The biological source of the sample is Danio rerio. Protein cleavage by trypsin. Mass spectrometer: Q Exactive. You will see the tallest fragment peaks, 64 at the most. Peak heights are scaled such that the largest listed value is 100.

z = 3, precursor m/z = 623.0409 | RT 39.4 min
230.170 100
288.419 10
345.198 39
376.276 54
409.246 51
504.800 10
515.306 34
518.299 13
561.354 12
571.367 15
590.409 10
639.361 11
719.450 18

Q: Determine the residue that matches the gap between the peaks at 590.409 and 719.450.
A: A residue mass of 129.043, that of glutamate (E), matches the observed gap of 129.041.

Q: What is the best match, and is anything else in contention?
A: [TMT6plex]-DK[TMT6plex]DFAIETIK[TMT6plex], 99%

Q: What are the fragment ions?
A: 230.170 (whole tag) | 376.276 (y1) | 409.246 (b3^2) | 345.198 (b1) | 719.450 (y4) | 518.299 (b5^2) | 639.361 (b7^2) | 590.409 (y3)

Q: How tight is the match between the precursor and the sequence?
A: The mass error is -3.3 ppm, as the calculated m/z is 623.0430.

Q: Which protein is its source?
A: inorganic diphosphatase (ppa1b, Q568N9), residues 213 to 222.

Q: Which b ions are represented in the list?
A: b1, b3, b5 and b7.

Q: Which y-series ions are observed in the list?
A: y1, y3 and y4.